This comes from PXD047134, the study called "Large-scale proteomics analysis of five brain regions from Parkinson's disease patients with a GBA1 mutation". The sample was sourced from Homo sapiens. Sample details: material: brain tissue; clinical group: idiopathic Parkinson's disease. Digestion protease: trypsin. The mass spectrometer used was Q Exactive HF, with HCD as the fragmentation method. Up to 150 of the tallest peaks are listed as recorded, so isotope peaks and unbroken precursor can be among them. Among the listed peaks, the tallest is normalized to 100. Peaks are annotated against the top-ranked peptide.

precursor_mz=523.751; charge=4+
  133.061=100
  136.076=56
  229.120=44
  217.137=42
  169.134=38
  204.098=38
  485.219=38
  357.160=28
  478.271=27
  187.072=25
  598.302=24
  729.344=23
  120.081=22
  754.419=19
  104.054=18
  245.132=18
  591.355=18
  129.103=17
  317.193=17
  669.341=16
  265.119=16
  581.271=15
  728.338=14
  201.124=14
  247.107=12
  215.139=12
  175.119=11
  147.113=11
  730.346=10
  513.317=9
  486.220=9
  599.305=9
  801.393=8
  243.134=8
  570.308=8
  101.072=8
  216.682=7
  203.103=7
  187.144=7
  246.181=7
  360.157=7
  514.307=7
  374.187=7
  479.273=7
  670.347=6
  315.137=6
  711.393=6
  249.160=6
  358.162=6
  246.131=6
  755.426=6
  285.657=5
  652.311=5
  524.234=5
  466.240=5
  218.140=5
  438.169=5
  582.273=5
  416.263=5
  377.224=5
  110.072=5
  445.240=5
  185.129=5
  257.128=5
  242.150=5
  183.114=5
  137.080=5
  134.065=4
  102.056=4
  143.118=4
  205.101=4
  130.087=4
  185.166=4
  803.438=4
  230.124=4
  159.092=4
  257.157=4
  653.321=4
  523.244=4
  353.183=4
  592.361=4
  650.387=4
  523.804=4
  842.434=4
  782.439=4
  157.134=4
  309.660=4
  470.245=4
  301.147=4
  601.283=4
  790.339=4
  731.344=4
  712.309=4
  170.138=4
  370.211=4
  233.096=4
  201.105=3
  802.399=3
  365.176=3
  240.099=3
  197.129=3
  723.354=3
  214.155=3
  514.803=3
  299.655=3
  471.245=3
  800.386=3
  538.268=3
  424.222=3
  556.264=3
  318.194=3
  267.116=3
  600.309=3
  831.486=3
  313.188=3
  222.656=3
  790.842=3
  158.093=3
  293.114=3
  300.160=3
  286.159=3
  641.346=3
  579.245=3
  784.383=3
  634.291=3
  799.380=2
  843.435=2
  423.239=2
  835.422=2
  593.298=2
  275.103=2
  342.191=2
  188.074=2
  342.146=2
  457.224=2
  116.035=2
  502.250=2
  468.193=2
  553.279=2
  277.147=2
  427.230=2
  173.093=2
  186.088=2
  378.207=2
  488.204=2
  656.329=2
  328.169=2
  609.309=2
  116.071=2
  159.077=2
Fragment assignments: 175.12: y1, 317.19: y3, 416.26: y4, 513.32: y5, 257.16: y5²⁺, 457.22: y12³⁺, 423.24: b3, 538.27: b4, 609.31: b5, 723.35: b6, 790.34: b13²⁺, 158.09: y1-NH3, 120.08: F immonium, 136.08: Y immonium, 137.08: Y immonium iso1, 318.19: y3 iso1, 790.84: b13²⁺ iso1
Top candidate: KFFDANYDGKDYDPVAAR 0.90
Modifications: none
Elemental formula: C95H134N24O30
Monoisotopic mass: 2090.9698 Da
Explained intensity: 13%
Cleavages seen: 8 of 17
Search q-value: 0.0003
Protein: Microtubule-associated protein RP/EB family member 1 (MAPRE1, Q15691)
Observed mass: 2090.975 Da
Order taken from the database: K1-F3, Y7-D13
Likely co-fragmented peptide: LMPMQQIAN (2+), giving 133.06: y1, 204.10: y2, 245.13: b2, 445.24: y4, 601.28: b5, 729.34: b6, 801.39: y7, 842.43: b7